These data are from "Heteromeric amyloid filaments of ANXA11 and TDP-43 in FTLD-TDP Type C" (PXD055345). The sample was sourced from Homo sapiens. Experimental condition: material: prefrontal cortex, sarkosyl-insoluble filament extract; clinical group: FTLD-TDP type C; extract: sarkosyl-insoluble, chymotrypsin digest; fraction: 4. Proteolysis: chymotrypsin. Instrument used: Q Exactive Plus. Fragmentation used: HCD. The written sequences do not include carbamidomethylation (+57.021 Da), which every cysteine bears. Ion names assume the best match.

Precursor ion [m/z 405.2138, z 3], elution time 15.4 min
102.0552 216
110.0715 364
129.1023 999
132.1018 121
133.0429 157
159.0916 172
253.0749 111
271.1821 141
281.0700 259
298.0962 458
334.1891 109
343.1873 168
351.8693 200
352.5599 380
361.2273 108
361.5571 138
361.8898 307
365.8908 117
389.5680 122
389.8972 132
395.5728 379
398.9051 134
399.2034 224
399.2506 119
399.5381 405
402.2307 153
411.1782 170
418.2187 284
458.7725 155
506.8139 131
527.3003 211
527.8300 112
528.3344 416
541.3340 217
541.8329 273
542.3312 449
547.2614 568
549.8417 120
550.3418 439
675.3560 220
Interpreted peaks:
m/z 418.2187: y3
m/z 547.2614: y4
m/z 675.3560: y5
m/z 402.2307: y6^2
m/z 458.7725: y7^2
m/z 527.3003: y8^2
m/z 351.8693: y8^3
m/z 298.0962: b2
m/z 411.1782: b3
m/z 334.1891: b5^2
m/z 343.1873: y2-18
m/z 133.0429: a1
m/z 399.5381: precursor-17^3
m/z 102.0552: Imm-E
m/z 110.0715: Imm-H
m/z 159.0916: Imm-W
Best hit: CHIKKEGRW
P(correct): 99%
Modified residues: only the fixed ones
Molecular formula: C53H84N18O13S
Cleavages seen: 6 of 8
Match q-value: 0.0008
Residues whose order the peaks leave open: G7-W9